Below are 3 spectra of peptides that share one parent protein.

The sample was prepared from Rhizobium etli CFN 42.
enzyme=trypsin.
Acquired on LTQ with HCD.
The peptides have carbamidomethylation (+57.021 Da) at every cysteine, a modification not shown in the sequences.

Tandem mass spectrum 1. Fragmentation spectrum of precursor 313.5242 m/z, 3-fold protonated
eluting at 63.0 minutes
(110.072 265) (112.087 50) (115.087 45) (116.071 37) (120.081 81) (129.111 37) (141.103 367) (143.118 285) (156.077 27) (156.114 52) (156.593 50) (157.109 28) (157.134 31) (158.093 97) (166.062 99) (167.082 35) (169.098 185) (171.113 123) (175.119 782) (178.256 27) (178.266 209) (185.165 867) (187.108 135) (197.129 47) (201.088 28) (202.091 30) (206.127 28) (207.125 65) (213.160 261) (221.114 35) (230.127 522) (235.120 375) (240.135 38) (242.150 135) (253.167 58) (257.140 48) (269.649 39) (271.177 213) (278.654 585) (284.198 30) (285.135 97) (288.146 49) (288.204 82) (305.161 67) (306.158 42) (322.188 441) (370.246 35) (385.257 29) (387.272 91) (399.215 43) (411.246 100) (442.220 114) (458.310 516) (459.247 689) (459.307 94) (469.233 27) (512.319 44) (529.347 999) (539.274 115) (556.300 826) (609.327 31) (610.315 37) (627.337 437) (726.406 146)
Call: VIVAPHFR (confident, 99%)
Fragment matches:
ion	m/z
imm H	110.072
imm R-NH3	112.087
imm F	120.081
internal AP-CO	141.103
internal VA-CO	143.118
y1-H2O	157.109
y1-NH3	158.093
internal AP	169.098
internal VA	171.113
y1	175.119
a2	185.165
internal PH-CO	207.125
b2	213.160
y3^2	230.127
internal PH	235.120
internal HF-CO	257.140
y4^2	278.654
internal IVA	284.198
internal HF	285.135
y2-NH3	305.161
internal APH	306.158
y2	322.188
y3-NH3	442.220
y3	459.247
y4-NH3	539.274
y4	556.300
y5-NH3	610.315
y5	627.337
y6	726.406

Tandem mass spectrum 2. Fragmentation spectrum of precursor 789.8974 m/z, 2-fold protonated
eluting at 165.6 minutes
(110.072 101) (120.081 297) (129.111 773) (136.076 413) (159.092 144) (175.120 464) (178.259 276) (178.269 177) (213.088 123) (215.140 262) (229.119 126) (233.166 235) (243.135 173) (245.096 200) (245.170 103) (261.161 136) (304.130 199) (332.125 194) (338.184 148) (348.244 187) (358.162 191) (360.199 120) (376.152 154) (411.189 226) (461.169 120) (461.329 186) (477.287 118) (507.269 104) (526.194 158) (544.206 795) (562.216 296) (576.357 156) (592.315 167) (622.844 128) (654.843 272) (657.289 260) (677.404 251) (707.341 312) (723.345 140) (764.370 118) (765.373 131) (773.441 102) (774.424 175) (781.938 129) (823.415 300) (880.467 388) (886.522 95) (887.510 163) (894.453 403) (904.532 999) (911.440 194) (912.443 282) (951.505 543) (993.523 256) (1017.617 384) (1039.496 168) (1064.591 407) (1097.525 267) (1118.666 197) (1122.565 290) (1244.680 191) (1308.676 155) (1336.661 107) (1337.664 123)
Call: LEDVEVAGFEALMR (confident, 99%)
Fragment matches:
ion	m/z
imm F	120.081
y1	175.120
a2	215.140
b2	243.135
b3	358.162
y7	823.415
y8	894.453
y9	993.523
y10	1122.565
y12	1336.661
y12 13C	1337.664

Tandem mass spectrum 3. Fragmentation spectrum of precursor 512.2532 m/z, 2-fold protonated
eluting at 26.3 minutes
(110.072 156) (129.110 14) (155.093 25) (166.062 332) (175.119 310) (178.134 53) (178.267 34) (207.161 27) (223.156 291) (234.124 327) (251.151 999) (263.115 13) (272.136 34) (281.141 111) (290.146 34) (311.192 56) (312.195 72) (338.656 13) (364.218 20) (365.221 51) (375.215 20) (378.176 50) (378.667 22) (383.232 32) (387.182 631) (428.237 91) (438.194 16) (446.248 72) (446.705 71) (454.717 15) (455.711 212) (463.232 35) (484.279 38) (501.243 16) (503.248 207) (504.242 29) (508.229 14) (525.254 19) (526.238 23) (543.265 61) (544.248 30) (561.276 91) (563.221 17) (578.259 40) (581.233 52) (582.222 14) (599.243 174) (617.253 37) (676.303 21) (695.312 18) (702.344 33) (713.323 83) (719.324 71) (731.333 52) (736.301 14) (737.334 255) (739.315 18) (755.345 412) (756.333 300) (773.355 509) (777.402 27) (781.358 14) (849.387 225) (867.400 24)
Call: LHPDDRDR (confident, 99%)
Fragment matches:
ion	m/z
imm H	110.072
y1	175.119
a2	223.156
b2	251.151
y2-H2O	272.136
y4^2	281.141
y2	290.146
y5^2	338.656
y6-H2O^2	378.176
y6-NH3^2	378.667
y6^2	387.182
y3-H2O	428.237
y3	446.248
y7-H2O^2	446.705
y7^2	455.711
b4	463.232
p-H2O^2	503.248
y4-H2O	543.265
y4-NH3	544.248
y4	561.276
b5	578.259
internal PDDRD	599.243
y5	676.303
y6-H2O	755.345
y6-NH3	756.333
y6	773.355
b7	849.387

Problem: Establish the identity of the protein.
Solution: Sensory box/GGDEF family protein (RHE_CH00976, Q2KBJ9).

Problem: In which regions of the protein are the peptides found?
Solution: VIVAPHFR (104-111), LHPDDRDR (456-463), LEDVEVAGFEALMR (732-745).

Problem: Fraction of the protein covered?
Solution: Residue count: 30 covered of 965 total (3%).